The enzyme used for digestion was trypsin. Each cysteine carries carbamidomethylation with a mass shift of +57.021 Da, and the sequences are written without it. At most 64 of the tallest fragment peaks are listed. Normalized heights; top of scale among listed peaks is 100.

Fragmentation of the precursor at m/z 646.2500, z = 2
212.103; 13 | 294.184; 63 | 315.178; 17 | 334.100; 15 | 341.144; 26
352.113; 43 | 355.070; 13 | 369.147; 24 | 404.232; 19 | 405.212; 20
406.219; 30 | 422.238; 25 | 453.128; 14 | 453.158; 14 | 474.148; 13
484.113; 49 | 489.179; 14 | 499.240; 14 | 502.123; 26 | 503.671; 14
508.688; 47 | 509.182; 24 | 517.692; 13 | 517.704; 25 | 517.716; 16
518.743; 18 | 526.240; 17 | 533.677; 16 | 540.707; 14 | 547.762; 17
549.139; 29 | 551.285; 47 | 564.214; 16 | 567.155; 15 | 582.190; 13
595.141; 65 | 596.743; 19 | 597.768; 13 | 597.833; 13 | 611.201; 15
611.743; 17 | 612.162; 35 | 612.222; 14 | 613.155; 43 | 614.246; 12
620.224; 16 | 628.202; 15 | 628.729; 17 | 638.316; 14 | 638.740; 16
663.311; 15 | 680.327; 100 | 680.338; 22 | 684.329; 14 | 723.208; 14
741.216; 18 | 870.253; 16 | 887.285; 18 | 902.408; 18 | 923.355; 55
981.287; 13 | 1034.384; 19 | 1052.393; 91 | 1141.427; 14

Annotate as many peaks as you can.
* 294.184 = y2 +FK
* 422.238 = y3 +Q
* 551.285 = y4 +E
* 680.327 = y5 +E
* 923.355 = y6 +Y(+79.97)
* 1052.393 = y7 +E
* 369.147 = b3 +(-17.03)-QQE
* 612.162 = b4 +Y(+79.97)
* 741.216 = b5 +E
* 870.253 = b6 +E
* 404.232 = y3-H2O
* 405.212 = y3-NH3
* 663.311 = y5-NH3
* 1034.384 = y7-H2O
* 517.692 = y7-H2O++
* 352.113 = b3-NH3
* 595.141 = b4-NH3
* 723.208 = b5-H2O
* 981.287 = b7-NH3
* 212.103 = a2
* 341.144 = a3
* 484.113 = EY(+79.97)E-H2O internal
* 502.123 = EY(+79.97)E internal

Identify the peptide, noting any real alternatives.
(-17.03)-QQEY(+79.97)EEQFK, near certain, 99%

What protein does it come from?
PSME3-interacting protein (PSME3IP1, Q9GZU8), residues 66 to 74.

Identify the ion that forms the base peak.
The identity of the m/z 680.327 peak is y5: the last 5 residues (EEQFK), charge 1+.

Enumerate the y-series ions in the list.
y2, y3, y4, y5, y6 and y7.

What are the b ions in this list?
b3, b4, b5 and b6.